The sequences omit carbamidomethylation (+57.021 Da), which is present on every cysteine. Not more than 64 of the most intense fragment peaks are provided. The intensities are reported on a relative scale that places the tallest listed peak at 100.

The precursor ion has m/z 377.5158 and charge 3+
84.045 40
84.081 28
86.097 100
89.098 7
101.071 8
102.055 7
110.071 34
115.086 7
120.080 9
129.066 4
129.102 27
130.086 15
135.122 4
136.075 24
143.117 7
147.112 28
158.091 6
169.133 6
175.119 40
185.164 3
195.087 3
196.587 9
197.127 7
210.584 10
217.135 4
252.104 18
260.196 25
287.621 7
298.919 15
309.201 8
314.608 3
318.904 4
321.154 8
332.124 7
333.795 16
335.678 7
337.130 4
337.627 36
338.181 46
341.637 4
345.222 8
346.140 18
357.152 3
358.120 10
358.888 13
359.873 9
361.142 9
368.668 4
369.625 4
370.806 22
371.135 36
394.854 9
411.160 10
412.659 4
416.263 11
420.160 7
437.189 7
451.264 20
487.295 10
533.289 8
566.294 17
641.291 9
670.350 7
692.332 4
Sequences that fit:
1) GGHGQQDLYR, high, 99%
Mods: none; Elemental formula: C47H71N17O16; Calculated monoisotopic mass: 1129.5265 Da; Mass error: -0.8 ppm; Backbone bonds with an ion: 6 of 9; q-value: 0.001; Order not fixed by the main ion series: G1-H3, G4-Q5
Peak identities: 84.05 = imm. Q-NH3 | 86.10 = imm. L/I | 101.07 = imm. Q | 110.07 = imm. H | 136.08 = imm. Y | 158.09 = y1-NH3 | 175.12 = y1 | 210.58 = b5-NH3 2+ | 252.10 = b3 | 321.15 = y2-NH3 | 332.12 = b7-NH3 2+ | 338.18 = y2 | 420.16 = b5-NH3 | 437.19 = b5 | 451.26 = y3 | 566.29 = y4

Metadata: The sample was taken from Mus musculus. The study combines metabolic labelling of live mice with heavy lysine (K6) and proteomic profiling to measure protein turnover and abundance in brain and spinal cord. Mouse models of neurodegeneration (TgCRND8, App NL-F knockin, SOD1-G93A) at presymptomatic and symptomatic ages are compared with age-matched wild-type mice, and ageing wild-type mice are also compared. Sample details: medium: heavy lysine (13C6-lysine) diet. The peptides result from digestion with trypsin. The peptide ions were fragmented by HCD; the mass spectrometer was Q Exactive.